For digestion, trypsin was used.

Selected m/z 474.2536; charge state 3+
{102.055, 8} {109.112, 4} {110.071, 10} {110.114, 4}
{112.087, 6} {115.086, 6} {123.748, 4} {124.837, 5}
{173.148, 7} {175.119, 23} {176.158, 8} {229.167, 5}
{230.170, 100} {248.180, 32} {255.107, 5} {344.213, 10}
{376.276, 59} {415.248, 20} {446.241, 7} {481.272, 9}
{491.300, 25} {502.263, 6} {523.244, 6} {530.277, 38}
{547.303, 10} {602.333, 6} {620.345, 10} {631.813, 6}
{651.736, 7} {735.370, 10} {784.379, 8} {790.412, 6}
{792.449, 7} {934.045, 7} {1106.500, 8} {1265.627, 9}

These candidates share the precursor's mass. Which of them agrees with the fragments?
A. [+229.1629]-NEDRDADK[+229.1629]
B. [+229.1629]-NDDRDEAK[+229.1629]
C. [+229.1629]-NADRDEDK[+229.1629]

Option: C; peptide: [+229.1629]-NADRDEDK[+229.1629]. Ion types: b and y; matched: 4 for A, 3 for B and 9 for C.

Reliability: 99%
Peak identities: {"y1": 376.28, "y2": 491.30, "y3": 620.35, "y4": 735.37, "y5++": 446.24, "b1": 344.21, "b2": 415.25, "b3": 530.28, "b7++": 523.24, "y3-H2O": 602.33, "b5-NH3": 784.38, "E immonium": 102.06, "R-NH3 immonium": 112.09, "intact tag": 230.17}